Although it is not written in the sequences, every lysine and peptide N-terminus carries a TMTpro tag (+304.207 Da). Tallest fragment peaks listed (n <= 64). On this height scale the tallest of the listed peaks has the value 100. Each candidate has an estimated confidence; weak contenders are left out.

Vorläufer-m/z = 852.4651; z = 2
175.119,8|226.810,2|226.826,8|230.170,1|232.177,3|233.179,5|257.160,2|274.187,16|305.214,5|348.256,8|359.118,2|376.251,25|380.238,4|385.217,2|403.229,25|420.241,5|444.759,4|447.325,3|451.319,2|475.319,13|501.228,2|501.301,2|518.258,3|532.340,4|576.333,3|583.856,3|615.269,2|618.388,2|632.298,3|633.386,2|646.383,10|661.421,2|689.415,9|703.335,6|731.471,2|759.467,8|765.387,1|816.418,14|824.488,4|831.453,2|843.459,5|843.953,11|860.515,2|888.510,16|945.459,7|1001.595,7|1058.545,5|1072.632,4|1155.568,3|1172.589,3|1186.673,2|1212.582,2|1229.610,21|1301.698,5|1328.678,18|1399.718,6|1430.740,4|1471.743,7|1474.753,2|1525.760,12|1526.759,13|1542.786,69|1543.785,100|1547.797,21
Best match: AVGNLELANDEVR [99%]
PTMs: only the fixed ones | Molecular formula: C66[13C]7H123N19[15N]2O25 | Precursor error: -1.1 ppm | Matched intensity: 49% | Backbone bonds with an ion: 12 of 12 | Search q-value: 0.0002 | Precursor neutral mass: 1702.916 Da | Residues the ladder does not order: none
Explained peaks:
175.119,8 y1|226.810,2 ?|226.826,8 ?|230.170,1 ?|232.177,3 ?|233.179,5 ?|257.160,2 y2-17|274.187,16 y2|305.214,5 tag ion|348.256,8 a1|359.118,2 internal-NDE|376.251,25 b1|380.238,4 ?|385.217,2 y3-18|403.229,25 y3|420.241,5 ?|444.759,4 ?|447.325,3 a2|451.319,2 ?|475.319,13 b2|501.228,2 y4-17|501.301,2 ?|518.258,3 y4|532.340,4 b3|576.333,3 ?|583.856,3 ?|615.269,2 y5-17|618.388,2 a4|632.298,3 y5|633.386,2 ?|646.383,10 b4|661.421,2 ?|689.415,9 ?|703.335,6 y6|731.471,2 a5|759.467,8 b5|765.387,1 ?|816.418,14 y7|824.488,4 ?|831.453,2 ?|843.459,5 precursor-18^2|843.953,11 precursor-17^2|860.515,2 a6|888.510,16 b6|945.459,7 y8|1001.595,7 b7|1058.545,5 y9|1072.632,4 b8|1155.568,3 y10-17|1172.589,3 y10|1186.673,2 b9|1212.582,2 y11-17|1229.610,21 y11|1301.698,5 b10|1328.678,18 y12|1399.718,6 ?|1430.740,4 b11|1471.743,7 ?|1474.753,2 ?|1525.760,12 ?|1526.759,13 ?|1542.786,69 ?|1543.785,100 ?|1547.797,21 ?

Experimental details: Proteins were cut into peptides with trypsin. These spectra were measured on Orbitrap Fusion Lumos.